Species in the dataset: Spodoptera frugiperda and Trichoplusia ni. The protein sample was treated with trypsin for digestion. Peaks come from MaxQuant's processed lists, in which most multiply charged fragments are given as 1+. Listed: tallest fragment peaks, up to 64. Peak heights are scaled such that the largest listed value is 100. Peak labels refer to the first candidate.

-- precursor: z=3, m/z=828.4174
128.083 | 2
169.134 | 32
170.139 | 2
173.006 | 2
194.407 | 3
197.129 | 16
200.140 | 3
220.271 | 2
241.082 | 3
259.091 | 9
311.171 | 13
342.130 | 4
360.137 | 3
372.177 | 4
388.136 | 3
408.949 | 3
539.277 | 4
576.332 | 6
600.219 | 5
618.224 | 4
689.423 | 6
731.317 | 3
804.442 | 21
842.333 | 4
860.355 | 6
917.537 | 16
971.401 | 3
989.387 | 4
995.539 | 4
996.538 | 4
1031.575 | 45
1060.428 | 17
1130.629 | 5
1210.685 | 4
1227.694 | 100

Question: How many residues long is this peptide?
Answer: The peptide has 22 residues.

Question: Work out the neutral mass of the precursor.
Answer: A neutral mass of 2482.230 Da follows from (m/z − 1.00728) × 3.

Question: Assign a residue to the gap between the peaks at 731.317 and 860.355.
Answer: gap=129.038; residue=glutamate (E); residue mass=129.043

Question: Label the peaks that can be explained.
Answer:
- internal-PV-CO, 169.13
- internal-PV, 197.13
- internal-EE-H2O, 241.08
- internal-EE, 259.09
- internal-PVN, 311.17
- b3-H2O, 342.13
- b3, 360.14
- internal-EEL, 372.18
- internal-EEE, 388.14
- internal-PVNID, 539.28
- y5, 576.33
- b5-H2O, 600.22
- b5, 618.22
- y6, 689.42
- b6, 731.32
- y7, 804.44
- b7-H2O, 842.33
- b7, 860.36
- y8, 917.54
- b8-H2O, 971.40
- b8, 989.39
- y9, 1031.58
- b9, 1060.43
- y10, 1130.63
- y11-NH3, 1210.69
- y11, 1227.69

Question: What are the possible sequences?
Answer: ETEEELEEAPVPVNIDLTNTLK [high, 98%]